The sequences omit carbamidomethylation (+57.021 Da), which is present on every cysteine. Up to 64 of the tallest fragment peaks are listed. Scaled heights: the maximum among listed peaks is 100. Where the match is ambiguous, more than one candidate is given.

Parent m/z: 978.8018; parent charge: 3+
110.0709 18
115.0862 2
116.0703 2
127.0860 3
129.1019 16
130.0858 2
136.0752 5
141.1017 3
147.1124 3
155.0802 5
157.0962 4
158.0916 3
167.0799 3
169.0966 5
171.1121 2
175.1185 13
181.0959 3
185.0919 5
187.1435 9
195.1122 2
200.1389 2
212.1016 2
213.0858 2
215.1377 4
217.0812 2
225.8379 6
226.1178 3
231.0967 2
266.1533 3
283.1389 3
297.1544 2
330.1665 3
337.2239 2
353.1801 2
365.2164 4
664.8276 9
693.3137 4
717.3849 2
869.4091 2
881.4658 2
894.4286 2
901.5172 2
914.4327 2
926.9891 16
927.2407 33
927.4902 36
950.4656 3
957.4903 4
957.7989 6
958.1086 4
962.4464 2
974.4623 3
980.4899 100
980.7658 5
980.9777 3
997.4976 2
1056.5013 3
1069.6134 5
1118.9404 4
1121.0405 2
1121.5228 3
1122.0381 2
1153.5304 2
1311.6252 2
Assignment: TLDTAKEM[+15.9949]EITEVEPPGRLDSSTQDR, probability 60%
Fragment assignments: y1-NH3 at 158.0916, y1 at 175.1185, a2 at 187.1435, b2 at 215.1377, b3 at 330.1665, y12++ at 664.8276, y6 at 693.3137, y17++ at 950.4656, y12-NH3 at 1311.6252

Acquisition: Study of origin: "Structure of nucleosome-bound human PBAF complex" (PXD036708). The sample was obtained from Homo sapiens. Conditions of this sample: strain: Expi293F; material: purified recombinant PBAF complex bound to acetylated nucleosome; treatment: DSS cross-linking with ADP-BeF3. The protein sample was treated with trypsin for digestion. Mass spectrometer: Q Exactive. Fragmentation method: HCD.